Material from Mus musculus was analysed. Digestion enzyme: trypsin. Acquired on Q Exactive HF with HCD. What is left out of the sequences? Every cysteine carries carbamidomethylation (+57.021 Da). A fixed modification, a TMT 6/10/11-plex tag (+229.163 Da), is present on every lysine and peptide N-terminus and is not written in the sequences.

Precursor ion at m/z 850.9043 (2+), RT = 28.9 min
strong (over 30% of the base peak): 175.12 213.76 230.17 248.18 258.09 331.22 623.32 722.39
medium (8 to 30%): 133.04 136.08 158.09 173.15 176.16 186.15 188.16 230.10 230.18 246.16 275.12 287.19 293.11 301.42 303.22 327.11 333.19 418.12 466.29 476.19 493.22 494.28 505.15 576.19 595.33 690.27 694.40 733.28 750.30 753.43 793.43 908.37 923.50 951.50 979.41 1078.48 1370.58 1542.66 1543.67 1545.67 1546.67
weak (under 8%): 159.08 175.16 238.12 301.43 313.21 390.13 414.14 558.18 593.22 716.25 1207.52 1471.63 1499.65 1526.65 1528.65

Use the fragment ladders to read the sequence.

The uncharged mass of the precursor at m/z 850.9043 (2+) is 1699.794 Da.

y ions read from the C-terminal end; the starting point is water plus a proton (19.018):
y1 175.12: +156.10 = R
y2 246.16: +71.04 = A
y3 333.19: +87.03 = S
y4 493.22: +160.03 = C(+57.02)
y6 750.30: +257.08 = a gap consistent with C(+57.02) + P
y8 908.37: +158.07 = a gap consistent with A + S, or G + T
y9 979.41: +71.04 = A
y10 1078.48: +99.07 = V
y11 1207.52: +129.04 = E
y12 1370.58: +163.06 = Y
Delta mass, final y ion to intact peptide (MH+): 330.22 = T with the terminal +229.16

b-ion series, N-terminus onward, starting at 1.007 (a proton):
b1 331.22: +330.21 = T with the terminal +229.16
b2 494.28: +163.06 = Y
b3 623.32: +129.04 = E
b4 722.39: +99.07 = V
b5 793.43: +71.04 = A
b7 951.50: +158.07 = a gap consistent with A + S, or G + T

These steps get as far as TYEVA<158.07><257.08>CSAR, leaving the gaps open.

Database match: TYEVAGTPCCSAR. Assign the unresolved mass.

158.07 = GT (calculated 158.069)
257.08 = PC[+57.0215] (calculated 257.083)
Calculated mass 1699.786 Da; observed 1699.794 Da.

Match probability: 99%
Matched peaks: 230.17 is tag ion; 623.32 is b3; 175.12 is y1; 331.22 is b1; 258.09 is int. PC; 722.39 is b4; 303.22 is a1; 733.28 is y6-NH3; 979.41 is y9; 494.28 is b2; 595.33 is a3; 750.30 is y6; 230.10 is int. PC-CO; 793.43 is b5; 158.09 is y1-NH3; 418.12 is int. PCC; 951.50 is b7; 476.19 is y4-NH3; 333.19 is y3; 466.29 is a2; 1078.48 is y10; 908.37 is y8; 293.11 is int. YE; 246.16 is y2; 136.08 is Y immonium; 1370.58 is y12; 694.40 is a4; 505.15 is int. PCCS; 133.04 is C(cam) immonium; 576.19 is int. PCCSA; 493.22 is y4; 923.50 is a7; 159.08 is int. GT; 1207.52 is y11